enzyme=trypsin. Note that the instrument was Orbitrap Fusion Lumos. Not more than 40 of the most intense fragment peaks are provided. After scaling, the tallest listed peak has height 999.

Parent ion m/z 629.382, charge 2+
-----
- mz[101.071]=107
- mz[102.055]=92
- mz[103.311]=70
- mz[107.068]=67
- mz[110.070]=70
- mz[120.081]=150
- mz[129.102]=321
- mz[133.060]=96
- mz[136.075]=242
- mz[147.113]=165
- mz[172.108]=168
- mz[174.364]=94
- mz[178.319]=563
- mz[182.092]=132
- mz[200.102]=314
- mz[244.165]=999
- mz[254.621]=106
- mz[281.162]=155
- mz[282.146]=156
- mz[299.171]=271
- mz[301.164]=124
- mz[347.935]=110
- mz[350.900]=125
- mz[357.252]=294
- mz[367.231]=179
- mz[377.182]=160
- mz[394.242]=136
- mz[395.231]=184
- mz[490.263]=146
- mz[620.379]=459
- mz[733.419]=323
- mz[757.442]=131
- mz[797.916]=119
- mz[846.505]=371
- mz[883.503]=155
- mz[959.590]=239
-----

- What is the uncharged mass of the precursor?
  In daltons, 1256.749, from (m/z − 1.00728) × 2.

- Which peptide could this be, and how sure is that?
  QAVLLNYVLPK
Match probability: 99%
Not ruled out: none

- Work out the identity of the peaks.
  147.113 = y(1), 244.165 = y(2), 357.252 = y(3), 733.419 = y(6), 846.505 = y(7), 959.590 = y(8), 200.102 = b(2), 299.171 = b(3), 129.102 = y(1)-H2O, 182.092 = b(2)-H2O, 281.162 = b(3)-H2O, 282.146 = b(3)-NH3, 394.242 = b(4)-H2O, 395.231 = b(4)-NH3, 883.503 = b(8)-H2O, 101.071 = a(1), 172.108 = a(2), 620.379 = p-H2O^2, 377.182 = int(NYV), 490.263 = int(LNYV), 136.075 = Imm-Y

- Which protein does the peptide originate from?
  Zinc finger protein 518A (znf518a.L, A0A1L8FJ56), residues 1020 to 1030; the same sequence is also encoded elsewhere (other genes: 1).

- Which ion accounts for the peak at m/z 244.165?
  That peak, m/z 244.165, is y(2): the last 2 residues (PK), charge 1+.